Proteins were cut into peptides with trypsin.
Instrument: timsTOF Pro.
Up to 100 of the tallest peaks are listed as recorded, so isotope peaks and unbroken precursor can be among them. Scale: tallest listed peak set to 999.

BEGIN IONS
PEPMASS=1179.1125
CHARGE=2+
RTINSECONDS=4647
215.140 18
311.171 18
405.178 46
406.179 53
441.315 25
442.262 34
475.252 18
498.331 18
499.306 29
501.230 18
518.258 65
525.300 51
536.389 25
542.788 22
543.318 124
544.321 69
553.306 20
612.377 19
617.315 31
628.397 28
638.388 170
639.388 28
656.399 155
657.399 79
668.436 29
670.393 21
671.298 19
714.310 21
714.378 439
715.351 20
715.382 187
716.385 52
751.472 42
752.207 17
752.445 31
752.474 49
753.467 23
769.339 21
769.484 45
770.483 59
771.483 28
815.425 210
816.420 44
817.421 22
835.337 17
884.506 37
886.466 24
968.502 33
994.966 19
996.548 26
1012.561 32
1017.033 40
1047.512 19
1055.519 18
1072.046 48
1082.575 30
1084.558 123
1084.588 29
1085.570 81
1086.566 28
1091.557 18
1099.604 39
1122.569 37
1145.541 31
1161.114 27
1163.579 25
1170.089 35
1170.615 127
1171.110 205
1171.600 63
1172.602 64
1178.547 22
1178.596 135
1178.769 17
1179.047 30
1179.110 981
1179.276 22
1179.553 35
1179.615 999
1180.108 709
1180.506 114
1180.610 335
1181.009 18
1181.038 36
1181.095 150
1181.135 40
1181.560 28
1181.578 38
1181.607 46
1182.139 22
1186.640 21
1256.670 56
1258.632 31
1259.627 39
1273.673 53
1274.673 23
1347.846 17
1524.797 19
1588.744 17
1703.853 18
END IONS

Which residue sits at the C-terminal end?
Arginine, written R.

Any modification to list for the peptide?
No, there is none to report.

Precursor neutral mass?
2356.210 Da; that is (m/z − 1.00728) times 2.

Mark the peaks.
y3 = 405.178, y4 = 518.258, y10 = 1084.558, y12 = 1258.632, y15 = 1588.744, y20 2+ = 1072.046, y21 2+ = 1122.569, b2 = 215.140, b4 = 442.262, b5 = 543.318, b6 = 656.399, b7 = 769.484, b8 = 884.506, b9 = 1012.561, b10 = 1099.604, b11 = 1186.640, b12 = 1273.673, y4-NH3 = 501.230, b5-H2O = 525.300, b6-H2O = 638.388, b7-H2O = 751.472, b7-NH3 = 752.445, b10-NH3 = 1082.575, p-H2O 2+ = 1170.089, p-NH3 2+ = 1170.615, p 2+ = 1179.110, b5 isotope = 544.321, b6-H2O isotope = 639.388, b6 isotope = 657.399, y10 isotope = 1085.570, y10 2nd isotope = 1086.566, p-NH3 2+ isotope = 1171.110, p 2+ isotope = 1179.615, p 2+ 2nd isotope = 1180.108, p 2+ 3rd isotope = 1180.610, y12 isotope = 1259.627, b12 isotope = 1274.673

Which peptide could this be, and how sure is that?
LTLNTLIDQSSSPSAIPTLDDR
Conf.: 0.99
Other contenders: none